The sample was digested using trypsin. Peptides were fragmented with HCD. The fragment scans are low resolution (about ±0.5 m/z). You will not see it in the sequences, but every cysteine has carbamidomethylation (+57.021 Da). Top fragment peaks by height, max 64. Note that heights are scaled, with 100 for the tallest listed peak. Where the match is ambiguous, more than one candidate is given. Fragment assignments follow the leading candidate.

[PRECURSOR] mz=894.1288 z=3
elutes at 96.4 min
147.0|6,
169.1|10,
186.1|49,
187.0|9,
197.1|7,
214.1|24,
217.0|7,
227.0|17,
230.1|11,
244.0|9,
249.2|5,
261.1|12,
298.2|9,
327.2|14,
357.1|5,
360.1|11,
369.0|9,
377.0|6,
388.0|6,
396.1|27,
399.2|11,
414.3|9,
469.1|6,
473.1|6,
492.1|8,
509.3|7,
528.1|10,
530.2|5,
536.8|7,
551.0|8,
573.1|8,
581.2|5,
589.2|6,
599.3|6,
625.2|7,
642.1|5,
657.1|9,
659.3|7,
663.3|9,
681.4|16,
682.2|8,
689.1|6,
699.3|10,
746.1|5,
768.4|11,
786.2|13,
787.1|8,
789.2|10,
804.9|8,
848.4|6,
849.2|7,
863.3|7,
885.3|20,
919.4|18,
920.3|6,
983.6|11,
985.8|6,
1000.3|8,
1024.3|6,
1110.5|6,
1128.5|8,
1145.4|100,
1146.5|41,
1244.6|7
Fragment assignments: 147.0 [y1 +K], 261.1 [y2 +N], 360.1 [y3 +V], 848.4 [y7], 919.4 [y8 +A], 1145.4 [y10 +PE], 1244.6 [y11 +V], 214.1 [b2 +NV], 327.2 [b3 +L], 414.3 [b4 +S], 699.3 [b7 +IAT], 768.4 [b14 2+], 1128.5 [y10-NH3], 197.1 [b2-NH3], 396.1 [b4-H2O], 509.3 [b5-H2O], 681.4 [b7-H2O], 186.1 [a2], 920.3 [y8 13C], 1146.5 [y10 13C]
Top hit: NVLSIATITFTQFVPEATEEEVNK
Posterior probability: 0.90
Alternatives: none close
Formula: C120H190N28O41; Mass error: +0.1 ppm; Intensity explained: 52%; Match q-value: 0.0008; Precursor neutral mass: 2679.365 Da